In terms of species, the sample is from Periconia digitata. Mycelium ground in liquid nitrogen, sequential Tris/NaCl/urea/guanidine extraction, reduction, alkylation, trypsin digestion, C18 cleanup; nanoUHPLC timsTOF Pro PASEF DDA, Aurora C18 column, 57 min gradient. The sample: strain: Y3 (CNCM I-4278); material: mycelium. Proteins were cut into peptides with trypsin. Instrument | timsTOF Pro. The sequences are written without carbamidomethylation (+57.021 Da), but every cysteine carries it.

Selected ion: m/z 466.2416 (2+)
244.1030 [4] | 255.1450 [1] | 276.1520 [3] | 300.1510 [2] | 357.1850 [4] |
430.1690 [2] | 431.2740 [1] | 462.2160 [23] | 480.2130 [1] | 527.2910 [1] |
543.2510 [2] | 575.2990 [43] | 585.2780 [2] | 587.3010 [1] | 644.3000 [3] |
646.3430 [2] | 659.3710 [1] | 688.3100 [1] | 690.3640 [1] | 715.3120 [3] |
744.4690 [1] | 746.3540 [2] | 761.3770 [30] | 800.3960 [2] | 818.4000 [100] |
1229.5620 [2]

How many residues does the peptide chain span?
Its length is 8 residues.

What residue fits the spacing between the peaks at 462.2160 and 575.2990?
The separation is 113.0830, consistent with leucine or isoleucine (L/I) at residue mass 113.0841.

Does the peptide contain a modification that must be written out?
No, none to report.

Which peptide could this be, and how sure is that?
IGWIGEEK (99%)

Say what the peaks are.
y2 = 276.15, int IGE = 300.15, b3 = 357.19, y4 = 462.22, b5 = 527.29, y5 = 575.30, y6 = 761.38, y7-H2O = 800.40, y7 = 818.40

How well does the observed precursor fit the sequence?
Calculated m/z 466.2478 implies an error of -13.3 ppm.

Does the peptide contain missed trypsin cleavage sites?
No site was missed.

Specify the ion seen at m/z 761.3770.
m/z 761.3770: y6, the last 6 residues (WIGEEK), charge 1+.

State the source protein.
Phosphomannomutase (PDIGIT_LOCUS14686, A0A9W4UU44), residues 102 to 109.